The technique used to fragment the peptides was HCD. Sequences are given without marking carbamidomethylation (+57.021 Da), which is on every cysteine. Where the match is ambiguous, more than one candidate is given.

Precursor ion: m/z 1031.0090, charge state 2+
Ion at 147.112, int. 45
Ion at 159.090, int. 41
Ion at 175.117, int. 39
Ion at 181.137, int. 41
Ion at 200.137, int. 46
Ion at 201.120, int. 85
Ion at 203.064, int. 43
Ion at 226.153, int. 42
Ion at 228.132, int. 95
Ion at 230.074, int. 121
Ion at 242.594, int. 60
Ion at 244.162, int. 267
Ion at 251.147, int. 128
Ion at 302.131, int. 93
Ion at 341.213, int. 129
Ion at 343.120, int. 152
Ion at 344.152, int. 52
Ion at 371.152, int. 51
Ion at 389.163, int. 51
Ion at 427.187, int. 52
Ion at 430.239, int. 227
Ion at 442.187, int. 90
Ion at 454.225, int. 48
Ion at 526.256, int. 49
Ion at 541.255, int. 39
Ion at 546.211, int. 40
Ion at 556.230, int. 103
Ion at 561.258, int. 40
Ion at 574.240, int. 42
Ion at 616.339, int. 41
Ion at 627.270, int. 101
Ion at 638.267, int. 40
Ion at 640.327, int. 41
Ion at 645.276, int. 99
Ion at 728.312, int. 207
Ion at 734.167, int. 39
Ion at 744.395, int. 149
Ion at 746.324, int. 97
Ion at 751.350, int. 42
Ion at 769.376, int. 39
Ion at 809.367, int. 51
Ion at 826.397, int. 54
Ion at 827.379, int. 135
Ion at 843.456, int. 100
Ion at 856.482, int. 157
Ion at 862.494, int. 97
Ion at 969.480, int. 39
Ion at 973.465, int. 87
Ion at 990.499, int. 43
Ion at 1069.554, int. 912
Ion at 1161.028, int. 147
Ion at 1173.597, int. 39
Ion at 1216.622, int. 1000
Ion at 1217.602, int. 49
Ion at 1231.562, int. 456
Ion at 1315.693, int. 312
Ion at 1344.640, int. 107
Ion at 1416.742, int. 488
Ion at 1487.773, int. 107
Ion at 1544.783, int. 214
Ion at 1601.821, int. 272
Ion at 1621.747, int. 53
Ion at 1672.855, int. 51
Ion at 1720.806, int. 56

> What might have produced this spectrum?
  SDVSAGGATVFPEVGASVWPK - 0.99

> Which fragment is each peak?
* 147.11 = y1
* 159.09 = W immonium
* 201.12 = internal-TV
* 203.06 = b2
* 226.15 = y2-H2O
* 228.13 = internal-VGA
* 244.16 = y2
* 302.13 = b3
* 371.15 = b4-H2O
* 389.16 = b4
* 430.24 = y3
* 442.19 = b5-H2O
* 454.23 = internal-PEVGA
* 541.26 = internal-PEVGAS
* 556.23 = b7-H2O
* 574.24 = b7
* 616.34 = y5
* 627.27 = b8-H2O
* 645.28 = b8
* 728.31 = b9-H2O
* 744.40 = y7
* 746.32 = b9
* 827.38 = b10-H2O
* 843.46 = y8
* 1069.55 = y10
* 1216.62 = y11
* 1315.69 = y12
* 1416.74 = y13
* 1487.77 = y14
* 1544.78 = y15
* 1601.82 = y16
* 1672.86 = y17

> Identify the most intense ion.
Identity of m/z 1216.622: y11 - the last 11 residues (FPEVGASVWPK), charge 1+.

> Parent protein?
Prolyl 4-hydroxylase subunit alpha-1 (P4HA1, P13674), residues 458 to 478.

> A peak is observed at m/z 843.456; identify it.
m/z 843.456, ion y8, the last 8 residues (VGASVWPK), charge 1+.